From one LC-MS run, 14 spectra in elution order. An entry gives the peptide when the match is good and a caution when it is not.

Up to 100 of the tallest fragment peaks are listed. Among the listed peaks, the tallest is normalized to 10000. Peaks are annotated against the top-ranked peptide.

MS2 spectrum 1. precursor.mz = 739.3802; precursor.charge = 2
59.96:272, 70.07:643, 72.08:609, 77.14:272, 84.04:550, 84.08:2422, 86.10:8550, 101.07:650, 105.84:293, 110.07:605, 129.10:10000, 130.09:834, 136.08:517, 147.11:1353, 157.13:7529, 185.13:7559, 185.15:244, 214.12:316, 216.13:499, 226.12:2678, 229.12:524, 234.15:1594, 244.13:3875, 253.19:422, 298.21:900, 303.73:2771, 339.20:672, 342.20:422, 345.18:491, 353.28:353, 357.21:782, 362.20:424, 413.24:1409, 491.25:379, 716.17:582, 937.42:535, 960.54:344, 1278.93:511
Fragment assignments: {"147.11": "y1 +K", "234.15": "y2 +S", "362.20": "y3 +Q", "491.25": "y4 +E", "937.42": "y8", "185.13": "b2 +AL", "298.21": "b3 +L", "413.24": "b4 +D", "129.10": "y1-H2O", "130.09": "y1-NH3", "216.13": "y2-H2O", "345.18": "y3-NH3", "339.20": "b7-H2O++", "157.13": "a2", "229.12": "int LD", "244.13": "int DK", "342.20": "int LLD", "357.21": "int LDK", "70.07": "Imm-P", "84.04": "Imm-E-H2O", "84.08": "Imm-K-NH3", "86.10": "Imm-L/I", "101.07": "Imm-Q", "136.08": "Imm-Y"}
Likeliest peptide: ALLDKPGYEEQSK
Estimated probability: 99%
Modifications: none

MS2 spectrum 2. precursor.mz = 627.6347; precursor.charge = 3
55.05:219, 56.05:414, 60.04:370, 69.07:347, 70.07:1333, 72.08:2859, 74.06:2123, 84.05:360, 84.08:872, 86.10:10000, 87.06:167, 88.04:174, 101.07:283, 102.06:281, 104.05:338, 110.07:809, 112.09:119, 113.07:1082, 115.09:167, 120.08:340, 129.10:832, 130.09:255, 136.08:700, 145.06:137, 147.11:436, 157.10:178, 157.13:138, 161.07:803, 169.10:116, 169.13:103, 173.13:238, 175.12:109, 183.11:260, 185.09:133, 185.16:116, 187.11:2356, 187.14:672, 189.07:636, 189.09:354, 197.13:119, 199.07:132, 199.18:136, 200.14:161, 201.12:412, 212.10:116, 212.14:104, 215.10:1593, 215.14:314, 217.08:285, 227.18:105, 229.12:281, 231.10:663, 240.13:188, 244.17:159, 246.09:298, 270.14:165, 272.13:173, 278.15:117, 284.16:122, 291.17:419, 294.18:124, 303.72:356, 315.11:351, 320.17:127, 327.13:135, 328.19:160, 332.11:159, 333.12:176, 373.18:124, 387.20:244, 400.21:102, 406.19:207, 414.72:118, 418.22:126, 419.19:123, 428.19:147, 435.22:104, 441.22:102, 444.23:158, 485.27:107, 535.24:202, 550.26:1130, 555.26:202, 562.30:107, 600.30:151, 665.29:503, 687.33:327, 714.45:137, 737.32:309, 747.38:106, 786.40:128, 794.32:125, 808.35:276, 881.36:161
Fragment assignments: {"231.10": "y2 +PD", "387.20": "y3 +R", "550.26": "y4 +Y", "665.29": "y5 +D", "794.32": "y6 +E", "881.36": "y7 +S", "485.27": "b5", "600.30": "b6 +D", "687.33": "b7 +S", "786.40": "b8 +V", "444.23": "b9++ +T", "169.10": "b2-NH3", "435.22": "b9-H2O++", "129.10": "int GV-CO", "157.10": "int GV", "173.13": "int VT-CO", "183.11": "int VT-H2O", "187.11": "int SV", "187.14": "int TI-CO", "189.09": "int SE-CO", "197.13": "int TI-H2O", "199.07": "int SE-H2O", "201.12": "int VT", "215.14": "int TI", "217.08": "int SE", "229.12": "int VE", "320.17": "int YR", "332.11": "int SED", "60.04": "Imm-S", "70.07": "Imm-P", "72.08": "Imm-V", "74.06": "Imm-T", "84.05": "Imm-E-H2O", "84.08": "Imm-K-NH3", "86.10": "Imm-L/I", "88.04": "Imm-D", "102.06": "Imm-E", "112.09": "Imm-R-NH3", "136.08": "Imm-Y"}
Likeliest peptide: KGVEADSVTISEDYRPD
Estimated probability: 98%
Modifications: none

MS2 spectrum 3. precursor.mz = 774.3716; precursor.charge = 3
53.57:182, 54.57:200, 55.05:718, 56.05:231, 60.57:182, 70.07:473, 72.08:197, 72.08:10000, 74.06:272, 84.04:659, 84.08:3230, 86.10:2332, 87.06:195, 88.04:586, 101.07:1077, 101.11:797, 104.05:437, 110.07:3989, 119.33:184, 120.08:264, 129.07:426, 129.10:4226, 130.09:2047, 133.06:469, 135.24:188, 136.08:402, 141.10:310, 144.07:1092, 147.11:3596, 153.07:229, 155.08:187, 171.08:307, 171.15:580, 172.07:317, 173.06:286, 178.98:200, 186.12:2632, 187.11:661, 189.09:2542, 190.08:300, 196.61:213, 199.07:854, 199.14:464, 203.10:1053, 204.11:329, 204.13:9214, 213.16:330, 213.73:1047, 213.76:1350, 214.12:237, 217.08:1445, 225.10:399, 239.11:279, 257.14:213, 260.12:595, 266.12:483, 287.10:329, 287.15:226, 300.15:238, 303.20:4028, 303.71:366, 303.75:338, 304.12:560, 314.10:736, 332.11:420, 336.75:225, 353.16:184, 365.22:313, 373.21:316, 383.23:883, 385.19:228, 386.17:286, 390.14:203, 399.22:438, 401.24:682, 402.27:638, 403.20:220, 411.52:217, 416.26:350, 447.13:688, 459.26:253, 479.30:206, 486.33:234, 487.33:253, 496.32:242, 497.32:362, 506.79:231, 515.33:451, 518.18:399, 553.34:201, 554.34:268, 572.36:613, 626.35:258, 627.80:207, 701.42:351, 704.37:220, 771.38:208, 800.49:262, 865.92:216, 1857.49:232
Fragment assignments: {"147.11": "y1 +K", "74.06": "y1++", "204.13": "y2 +G", "303.20": "y3 +V", "402.27": "y4 +V", "701.42": "y7 +EGL", "800.49": "y8 +V", "217.08": "b2 +DT", "332.11": "b3 +D", "447.13": "b4 +D", "518.18": "b5 +A", "129.10": "y1-H2O", "130.09": "y1-NH3", "186.12": "y2-H2O", "187.11": "y2-NH3", "199.07": "b2-H2O", "314.10": "b3-H2O", "88.04": "a1", "189.09": "a2", "171.15": "int VV-CO", "199.14": "int VV", "213.16": "int LV", "225.10": "int HS", "239.11": "int TH", "266.12": "int HQ", "300.15": "int EGL", "353.16": "int SHQ", "399.22": "int VEGL", "72.08": "Imm-V", "84.04": "Imm-E-H2O", "84.08": "Imm-K-NH3", "86.10": "Imm-L/I", "101.07": "Imm-Q", "101.11": "Imm-K", "110.07": "Imm-H", "120.08": "Imm-F"}
Likeliest peptide: DTDDATHSHQFHQVEGLVVGK as its M+1 isotope
Estimated probability: 99%
Modifications: none

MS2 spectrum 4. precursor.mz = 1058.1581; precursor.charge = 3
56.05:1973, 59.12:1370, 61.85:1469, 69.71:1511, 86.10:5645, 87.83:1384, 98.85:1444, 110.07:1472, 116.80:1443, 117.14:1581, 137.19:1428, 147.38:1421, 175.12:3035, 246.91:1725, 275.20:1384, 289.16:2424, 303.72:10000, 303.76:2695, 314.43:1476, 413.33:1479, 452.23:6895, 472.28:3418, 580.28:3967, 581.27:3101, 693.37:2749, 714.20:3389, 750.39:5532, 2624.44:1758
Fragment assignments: {"175.12": "y1 +R", "289.16": "y2 +N", "452.23": "y3 +Y", "580.28": "y4 +Q", "693.37": "y5 +L", "750.39": "y6 +G", "581.27": "b6", "86.10": "Imm-L/I", "110.07": "Imm-H"}
Likeliest peptide: TAEHAASSTAM(ox)SSATDSADDLIGTLGLQYNR as its M+2 isotope
Estimated probability: 60%
Runners-up: other 40%

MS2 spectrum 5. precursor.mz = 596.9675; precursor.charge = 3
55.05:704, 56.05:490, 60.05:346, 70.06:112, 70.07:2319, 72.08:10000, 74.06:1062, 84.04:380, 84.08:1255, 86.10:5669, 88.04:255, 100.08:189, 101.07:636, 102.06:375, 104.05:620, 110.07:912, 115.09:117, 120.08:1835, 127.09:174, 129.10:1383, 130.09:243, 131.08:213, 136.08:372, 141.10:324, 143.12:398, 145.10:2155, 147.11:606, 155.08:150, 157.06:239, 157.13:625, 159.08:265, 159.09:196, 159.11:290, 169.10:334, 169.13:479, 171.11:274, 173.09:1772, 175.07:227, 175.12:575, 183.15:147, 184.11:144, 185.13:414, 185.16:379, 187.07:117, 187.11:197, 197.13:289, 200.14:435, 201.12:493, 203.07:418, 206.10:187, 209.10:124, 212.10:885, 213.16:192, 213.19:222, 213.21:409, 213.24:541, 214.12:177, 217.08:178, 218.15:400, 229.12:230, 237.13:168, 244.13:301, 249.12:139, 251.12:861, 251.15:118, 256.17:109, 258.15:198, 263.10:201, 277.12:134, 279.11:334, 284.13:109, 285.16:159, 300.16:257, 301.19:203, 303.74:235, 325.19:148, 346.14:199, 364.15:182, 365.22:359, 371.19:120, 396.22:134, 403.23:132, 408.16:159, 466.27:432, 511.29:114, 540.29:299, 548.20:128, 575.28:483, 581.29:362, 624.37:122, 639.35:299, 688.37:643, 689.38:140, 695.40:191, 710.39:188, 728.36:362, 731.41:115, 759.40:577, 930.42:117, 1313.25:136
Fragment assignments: {"147.11": "y1 +K", "74.06": "y1++", "218.15": "y2 +A", "365.22": "y3 +F", "466.27": "y4 +T", "581.29": "y5 +D", "728.36": "y6 +F", "930.42": "y8 +SD", "575.28": "b5", "688.37": "b6 +L", "759.40": "b7 +A", "129.10": "y1-H2O", "130.09": "y1-NH3", "200.14": "y2-H2O", "201.12": "y2-NH3", "511.29": "b5-CH4SO", "624.37": "b6-CH4SO", "143.12": "int AV-CO", "157.13": "int LA-CO", "159.08": "int AD-CO", "159.11": "int VS-CO", "169.10": "int VS-H2O", "171.11": "int AV", "175.07": "int SD-CO", "185.13": "int LA", "187.07": "int AD", "187.11": "int VS", "203.07": "int SD", "217.08": "int DT", "229.12": "int DL", "249.12": "int TF", "258.15": "int AVS", "263.10": "int DF", "300.16": "int LAD", "346.14": "int FDT-H2O", "364.15": "int FDT", "371.19": "int ADLA", "60.05": "Imm-S", "72.08": "Imm-V", "84.08": "Imm-K-NH3", "86.10": "Imm-L/I", "88.04": "Imm-D", "104.05": "Imm-M", "120.08": "Imm-F"}
Likeliest peptide: KM(ox)LADLAVSDFDTFAK as its M+1 isotope
Estimated probability: 95%
Modifications: oxidation on M2

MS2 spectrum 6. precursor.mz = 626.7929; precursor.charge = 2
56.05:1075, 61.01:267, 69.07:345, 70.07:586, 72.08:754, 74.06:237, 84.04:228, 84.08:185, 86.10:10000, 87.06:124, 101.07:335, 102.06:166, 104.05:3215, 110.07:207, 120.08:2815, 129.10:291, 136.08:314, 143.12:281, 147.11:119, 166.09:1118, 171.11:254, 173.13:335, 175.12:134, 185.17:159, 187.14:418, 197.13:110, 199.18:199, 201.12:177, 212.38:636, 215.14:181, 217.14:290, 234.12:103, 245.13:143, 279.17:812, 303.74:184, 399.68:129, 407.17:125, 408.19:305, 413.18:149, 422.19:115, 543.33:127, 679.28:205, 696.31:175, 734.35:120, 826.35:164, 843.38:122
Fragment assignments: {"166.09": "y1 +F", "279.17": "y2 +I", "696.31": "b7", "843.38": "b8 +F", "422.19": "b8++", "407.17": "b4-NH3", "679.28": "b7-NH3", "826.35": "b8-NH3", "413.18": "b8-H2O++", "101.07": "a1", "217.14": "int MI-CO", "245.13": "int MI", "74.06": "Imm-T", "84.04": "Imm-Q-NH3", "86.10": "Imm-L/I", "87.06": "Imm-N", "104.05": "Imm-M", "110.07": "Imm-H", "120.08": "Imm-F"}
Likeliest peptide: QGTHGTNFMIF
Estimated probability: 55%
Runners-up: other 45%

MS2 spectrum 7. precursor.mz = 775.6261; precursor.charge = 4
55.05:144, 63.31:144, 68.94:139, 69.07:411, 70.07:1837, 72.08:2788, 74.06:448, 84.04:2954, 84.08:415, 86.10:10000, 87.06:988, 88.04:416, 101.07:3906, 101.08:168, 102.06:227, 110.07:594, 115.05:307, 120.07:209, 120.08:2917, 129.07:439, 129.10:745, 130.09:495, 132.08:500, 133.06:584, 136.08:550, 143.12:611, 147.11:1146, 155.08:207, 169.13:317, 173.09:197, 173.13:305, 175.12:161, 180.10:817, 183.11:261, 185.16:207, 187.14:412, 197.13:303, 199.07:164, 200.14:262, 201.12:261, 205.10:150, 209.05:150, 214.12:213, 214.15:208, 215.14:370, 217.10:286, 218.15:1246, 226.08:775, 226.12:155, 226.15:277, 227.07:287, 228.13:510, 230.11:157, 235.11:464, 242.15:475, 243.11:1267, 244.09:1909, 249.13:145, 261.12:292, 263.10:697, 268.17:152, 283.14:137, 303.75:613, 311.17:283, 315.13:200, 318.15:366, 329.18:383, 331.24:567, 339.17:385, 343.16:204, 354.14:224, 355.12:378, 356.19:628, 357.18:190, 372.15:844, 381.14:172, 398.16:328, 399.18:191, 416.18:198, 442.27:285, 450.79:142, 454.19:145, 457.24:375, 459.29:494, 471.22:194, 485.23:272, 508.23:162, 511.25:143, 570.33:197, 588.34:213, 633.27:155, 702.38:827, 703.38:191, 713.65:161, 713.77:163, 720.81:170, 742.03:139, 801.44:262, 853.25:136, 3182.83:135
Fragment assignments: {"147.11": "y1 +K", "74.06": "y1++", "218.15": "y2 +A", "331.24": "y3 +I", "459.29": "y4 +Q", "588.34": "y5 +E", "702.38": "y6 +N", "801.44": "y7 +V", "263.10": "b2 +FD", "129.10": "y1-H2O", "130.09": "y1-NH3", "200.14": "y2-H2O", "201.12": "y2-NH3", "442.27": "y4-NH3", "570.33": "y5-H2O", "720.81": "b13-H2O++", "235.11": "a2", "155.08": "int GP", "169.13": "int PV-CO", "173.09": "int AT", "187.14": "int TL-CO", "197.13": "int PV", "214.12": "int VN", "214.15": "int QI-CO", "215.14": "int TL", "228.13": "int LN", "242.15": "int QI", "243.11": "int NQ", "244.09": "int DQ", "311.17": "int TLN-H2O", "315.13": "int DQA", "329.18": "int TLN", "343.16": "int VDQ", "356.19": "int LNQ", "357.18": "int IQD", "372.15": "int QDQ", "399.18": "int FNH", "416.18": "int DQAT", "471.22": "int QDQV", "485.23": "int QIQD", "511.25": "int PVDQA", "70.07": "Imm-P", "72.08": "Imm-V", "84.04": "Imm-E-H2O", "84.08": "Imm-K-NH3", "86.10": "Imm-L/I", "87.06": "Imm-N", "88.04": "Imm-D", "101.07": "Imm-Q", "102.06": "Imm-E", "110.07": "Imm-H", "120.08": "Imm-F"}
Likeliest peptide: FDFNHEGPVDQATLNQIQDQVNEQIAK as its M+1 isotope
Estimated probability: 85%
Runners-up: other 15%
Modifications: none

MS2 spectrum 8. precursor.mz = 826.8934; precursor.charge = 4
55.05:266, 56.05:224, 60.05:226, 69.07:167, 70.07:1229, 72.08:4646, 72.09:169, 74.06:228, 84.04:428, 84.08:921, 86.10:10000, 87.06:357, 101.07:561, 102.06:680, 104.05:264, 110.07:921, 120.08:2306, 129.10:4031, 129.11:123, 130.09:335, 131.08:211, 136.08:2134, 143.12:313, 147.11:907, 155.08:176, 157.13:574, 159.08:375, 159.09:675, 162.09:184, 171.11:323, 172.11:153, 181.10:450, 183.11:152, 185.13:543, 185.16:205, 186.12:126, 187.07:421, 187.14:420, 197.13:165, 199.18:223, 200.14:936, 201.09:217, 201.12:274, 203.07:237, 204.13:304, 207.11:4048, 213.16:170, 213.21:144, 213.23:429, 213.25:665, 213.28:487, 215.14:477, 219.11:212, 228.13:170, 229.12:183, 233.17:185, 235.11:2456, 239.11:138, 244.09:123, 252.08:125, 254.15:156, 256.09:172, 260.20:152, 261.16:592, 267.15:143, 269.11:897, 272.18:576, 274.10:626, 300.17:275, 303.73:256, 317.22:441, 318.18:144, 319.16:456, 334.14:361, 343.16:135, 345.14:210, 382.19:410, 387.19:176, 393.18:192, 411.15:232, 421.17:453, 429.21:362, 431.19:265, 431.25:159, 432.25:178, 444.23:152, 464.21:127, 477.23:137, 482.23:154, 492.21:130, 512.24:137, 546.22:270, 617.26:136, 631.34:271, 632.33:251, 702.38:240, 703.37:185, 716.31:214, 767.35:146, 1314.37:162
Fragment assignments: none made
Likeliest peptide: unassigned

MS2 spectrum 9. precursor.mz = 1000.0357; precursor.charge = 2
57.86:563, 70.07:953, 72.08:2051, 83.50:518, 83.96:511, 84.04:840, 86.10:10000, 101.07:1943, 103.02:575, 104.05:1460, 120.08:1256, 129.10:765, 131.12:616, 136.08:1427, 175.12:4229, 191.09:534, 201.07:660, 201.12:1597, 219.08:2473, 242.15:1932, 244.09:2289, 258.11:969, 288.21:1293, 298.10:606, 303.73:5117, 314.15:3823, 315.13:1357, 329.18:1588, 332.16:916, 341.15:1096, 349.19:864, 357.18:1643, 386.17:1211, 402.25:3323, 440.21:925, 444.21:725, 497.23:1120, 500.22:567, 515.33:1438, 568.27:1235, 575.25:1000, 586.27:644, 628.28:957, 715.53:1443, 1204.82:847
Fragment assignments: {"175.12": "y1 +R", "288.21": "y2 +I", "402.25": "y3 +N", "515.33": "y4 +I", "219.08": "b2 +MS", "332.16": "b3 +I", "575.25": "b5 +QD", "201.07": "b2-H2O", "314.15": "b3-H2O", "628.28": "b6-H2O", "191.09": "a2", "201.12": "int SI", "242.15": "int IQ", "244.09": "int QD", "258.11": "int DAA", "315.13": "int QDA", "329.18": "int SIQ", "357.18": "int IQD", "386.17": "int QDAA", "444.21": "int SIQD", "70.07": "Imm-P", "72.08": "Imm-V", "84.04": "Imm-Q-NH3", "86.10": "Imm-L/I", "101.07": "Imm-Q", "104.05": "Imm-M"}
Likeliest peptide: MSIQDAATVTPQQLINIR
Estimated probability: 85%
Runners-up: other 15%
Modifications: none

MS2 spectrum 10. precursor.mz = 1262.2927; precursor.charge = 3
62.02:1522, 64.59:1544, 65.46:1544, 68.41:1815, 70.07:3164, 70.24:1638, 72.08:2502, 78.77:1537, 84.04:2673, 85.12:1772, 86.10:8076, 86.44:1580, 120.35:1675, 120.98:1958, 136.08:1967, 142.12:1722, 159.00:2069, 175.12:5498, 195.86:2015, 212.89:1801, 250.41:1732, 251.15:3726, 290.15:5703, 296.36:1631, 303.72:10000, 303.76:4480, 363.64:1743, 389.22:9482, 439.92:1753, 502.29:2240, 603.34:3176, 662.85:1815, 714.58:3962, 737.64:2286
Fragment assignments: {"175.12": "y1 +R", "290.15": "y2 +D", "389.22": "y3 +V", "502.29": "y4 +I", "603.34": "y5 +T", "251.15": "b2 +IH", "70.07": "Imm-P", "72.08": "Imm-V", "84.04": "Imm-E-H2O", "86.10": "Imm-L/I", "136.08": "Imm-Y"}
Likeliest peptide: IHTVSVDEPGQDLLQTVYEDGQLTIEDGQTIVDR as its M+1 isotope
Estimated probability: 55%
Runners-up: other 45%

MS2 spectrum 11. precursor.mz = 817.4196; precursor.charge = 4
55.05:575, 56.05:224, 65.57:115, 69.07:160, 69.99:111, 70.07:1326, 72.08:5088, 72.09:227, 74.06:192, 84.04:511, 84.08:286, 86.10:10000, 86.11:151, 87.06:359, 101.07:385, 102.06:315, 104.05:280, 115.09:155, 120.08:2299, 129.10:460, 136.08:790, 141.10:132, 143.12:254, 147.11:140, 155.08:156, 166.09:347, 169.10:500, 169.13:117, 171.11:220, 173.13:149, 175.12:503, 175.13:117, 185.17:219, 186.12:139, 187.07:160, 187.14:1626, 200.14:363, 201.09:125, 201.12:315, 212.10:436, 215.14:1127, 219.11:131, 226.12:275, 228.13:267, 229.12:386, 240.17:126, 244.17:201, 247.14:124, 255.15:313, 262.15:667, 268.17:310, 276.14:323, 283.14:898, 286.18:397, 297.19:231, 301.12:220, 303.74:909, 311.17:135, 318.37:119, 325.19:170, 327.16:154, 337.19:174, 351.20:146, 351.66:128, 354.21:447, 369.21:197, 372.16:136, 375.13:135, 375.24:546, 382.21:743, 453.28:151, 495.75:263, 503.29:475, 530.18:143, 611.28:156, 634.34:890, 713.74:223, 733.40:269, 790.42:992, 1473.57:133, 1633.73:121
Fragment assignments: {"175.12": "y1 +R", "262.15": "y2 +S", "375.24": "y3 +L", "503.29": "y4 +Q", "634.34": "y5 +M", "733.40": "y6 +V", "790.42": "y7 +G", "215.14": "b2 +TL", "286.18": "b3 +A", "268.17": "b3-H2O", "325.19": "b4-H2O", "74.06": "a1", "187.14": "a2", "141.10": "int PA-CO", "143.12": "int GL-CO", "155.08": "int GP", "169.10": "int PA", "171.11": "int GL", "173.13": "int VT-CO", "187.07": "int GE", "200.14": "int NI-CO", "201.12": "int VT", "212.10": "int GGP", "219.11": "int FA", "226.12": "int GPA", "228.13": "int NI", "247.14": "int VF", "276.14": "int FAG", "283.14": "int GGPA", "301.12": "int GEN", "311.17": "int VGGP", "369.21": "int PAVT", "70.07": "Imm-P", "72.08": "Imm-V", "84.04": "Imm-E-H2O", "86.10": "Imm-L/I", "87.06": "Imm-N", "101.07": "Imm-Q", "102.06": "Imm-E", "104.05": "Imm-M", "120.08": "Imm-F", "136.08": "Imm-Y"}
Likeliest peptide: TLAGDGAASVFAGLVGGPAVTSYGENIGVMQLSR as its M+1 isotope
Estimated probability: 90%
Modifications: none

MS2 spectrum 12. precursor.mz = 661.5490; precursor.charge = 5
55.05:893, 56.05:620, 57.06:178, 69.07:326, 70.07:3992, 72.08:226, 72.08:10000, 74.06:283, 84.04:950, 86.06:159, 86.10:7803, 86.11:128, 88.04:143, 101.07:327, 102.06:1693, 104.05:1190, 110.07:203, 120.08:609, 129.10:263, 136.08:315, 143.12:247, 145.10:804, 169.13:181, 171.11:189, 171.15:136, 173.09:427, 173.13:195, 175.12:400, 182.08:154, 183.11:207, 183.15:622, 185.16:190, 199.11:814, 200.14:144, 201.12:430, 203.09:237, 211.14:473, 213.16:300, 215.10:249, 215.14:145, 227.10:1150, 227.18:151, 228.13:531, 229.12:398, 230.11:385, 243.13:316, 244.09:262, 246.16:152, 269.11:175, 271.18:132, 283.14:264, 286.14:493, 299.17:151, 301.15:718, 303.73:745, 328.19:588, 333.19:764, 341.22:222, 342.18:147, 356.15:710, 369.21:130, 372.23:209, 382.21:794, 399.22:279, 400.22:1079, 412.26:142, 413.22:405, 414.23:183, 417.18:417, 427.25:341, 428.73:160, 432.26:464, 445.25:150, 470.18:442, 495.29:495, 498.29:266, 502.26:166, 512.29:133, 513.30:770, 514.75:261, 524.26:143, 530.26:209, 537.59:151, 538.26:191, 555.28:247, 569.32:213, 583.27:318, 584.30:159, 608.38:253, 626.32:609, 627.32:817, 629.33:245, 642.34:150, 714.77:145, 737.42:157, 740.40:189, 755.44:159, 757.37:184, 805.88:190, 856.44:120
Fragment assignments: {"175.12": "y1 +R", "246.16": "y2 +A", "333.19": "y3 +S", "432.26": "y4 +V", "569.32": "y5 +H", "626.32": "y6 +G", "757.37": "y7 +M", "856.44": "y8 +V", "428.73": "y8++", "514.75": "y10++ +GD", "805.88": "y15++", "537.59": "y15+++", "173.09": "b2 +TA", "230.11": "b3 +G", "301.15": "b4 +A", "400.22": "b5 +V", "513.30": "b6 +I", "755.44": "b8 +LE", "283.14": "b4-H2O", "382.21": "b5-H2O", "495.29": "b6-H2O", "608.38": "b7-H2O", "737.42": "b8-H2O", "74.06": "a1", "145.10": "a2", "372.23": "a5", "143.12": "int AV-CO", "171.11": "int AV", "183.15": "int PI-CO", "185.16": "int VI-CO", "199.11": "int EP-CO", "200.14": "int NL-CO", "201.12": "int DI-CO", "203.09": "int MA", "211.14": "int PI", "213.16": "int VI", "215.10": "int VD", "215.14": "int LE-CO", "227.10": "int EP", "227.18": "int IL", "228.13": "int NL", "229.12": "int DI", "243.13": "int LE", "244.09": "int EN", "286.14": "int AVD", "299.17": "int AGAV", "328.19": "int VDI", "341.22": "int GAVI", "342.18": "int PIM", "356.15": "int PEE", "399.22": "int AVDI", "413.22": "int PIMA", "417.18": "int MAVD", "427.25": "int VDIV", "470.18": "int PEEN", "512.29": "int PIMAV", "583.27": "int PEENL", "627.32": "int PIMAVD", "70.07": "Imm-P", "72.08": "Imm-V", "84.04": "Imm-E-H2O", "86.10": "Imm-L/I", "88.04": "Imm-D", "102.06": "Imm-E", "104.05": "Imm-M", "110.07": "Imm-H"}
Likeliest peptide: TAGAVILEPIMAVDIVVPEENLGDVMGHVSAR as its M+1 isotope
Estimated probability: 99%
Modifications: none

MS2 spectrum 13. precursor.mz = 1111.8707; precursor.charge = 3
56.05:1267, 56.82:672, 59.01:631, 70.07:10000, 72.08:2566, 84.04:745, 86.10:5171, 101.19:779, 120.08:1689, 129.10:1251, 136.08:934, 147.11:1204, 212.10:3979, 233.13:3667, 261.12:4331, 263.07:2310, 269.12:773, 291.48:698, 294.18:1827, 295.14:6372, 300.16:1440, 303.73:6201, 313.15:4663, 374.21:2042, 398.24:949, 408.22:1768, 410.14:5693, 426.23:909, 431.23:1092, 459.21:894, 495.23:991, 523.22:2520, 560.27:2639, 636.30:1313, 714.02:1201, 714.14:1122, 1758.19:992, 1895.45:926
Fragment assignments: {"147.11": "y1 +K", "294.18": "y2 +F", "263.07": "b2 +M(ox)D", "410.14": "b3 +F", "523.22": "b4 +L", "636.30": "b5 +I", "129.10": "y1-H2O", "495.23": "a4", "295.14": "int PNT-H2O", "300.16": "int LGE", "313.15": "int PNT", "374.21": "int PYL", "426.23": "int PNTL", "431.23": "int PYLG", "560.27": "int PYLGE", "70.07": "Imm-P", "72.08": "Imm-V", "84.04": "Imm-E-H2O", "86.10": "Imm-L/I", "120.08": "Imm-F", "136.08": "Imm-Y"}
Likeliest peptide: M(ox)DFLIDENNVPYLGEPNTLPGFTNMSLFK as its M+1 isotope
Estimated probability: 55%
Runners-up: other 45%

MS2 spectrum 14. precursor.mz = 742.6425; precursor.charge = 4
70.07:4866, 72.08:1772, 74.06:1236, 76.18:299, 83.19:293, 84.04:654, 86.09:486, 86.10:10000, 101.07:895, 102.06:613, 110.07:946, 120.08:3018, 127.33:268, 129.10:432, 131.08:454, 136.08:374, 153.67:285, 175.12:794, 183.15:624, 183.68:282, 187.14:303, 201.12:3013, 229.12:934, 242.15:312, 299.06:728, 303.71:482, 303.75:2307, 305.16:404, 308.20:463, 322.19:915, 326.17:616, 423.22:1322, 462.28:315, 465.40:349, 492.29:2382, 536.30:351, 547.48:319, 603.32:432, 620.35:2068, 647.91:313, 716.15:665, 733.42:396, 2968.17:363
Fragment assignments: {"175.12": "y1 +R", "322.19": "y2 +F", "492.29": "y4 +GL", "620.35": "y5 +Q", "733.42": "y6 +L", "229.12": "b2 +DL", "326.17": "b3 +P", "423.22": "b4 +P", "536.30": "b5 +I", "305.16": "y2-NH3", "603.32": "y5-NH3", "201.12": "a2", "242.15": "int LQ", "308.20": "int LPP", "70.07": "Imm-P", "72.08": "Imm-V", "74.06": "Imm-T", "84.04": "Imm-E-H2O", "86.10": "Imm-L/I", "101.07": "Imm-Q", "102.06": "Imm-E", "110.07": "Imm-H", "120.08": "Imm-F"}
Likeliest peptide: DLPPIDIFFPVVHGNLGEDGTLQGLFR as its M+1 isotope
Estimated probability: 90%
Modifications: none

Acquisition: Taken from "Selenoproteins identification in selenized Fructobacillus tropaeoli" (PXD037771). Sample source (organism): Fructobacillus tropaeoli. Sample conditions: strain: CRL 2034; material: cell-free extract; medium: MRSf; time: 24 h growth; extract: size-exclusion chromatography selenium peak fraction, trypsin digest. The proteins had been digested by trypsin. Instrument used: Q Exactive HF. Fragmentation used: HCD.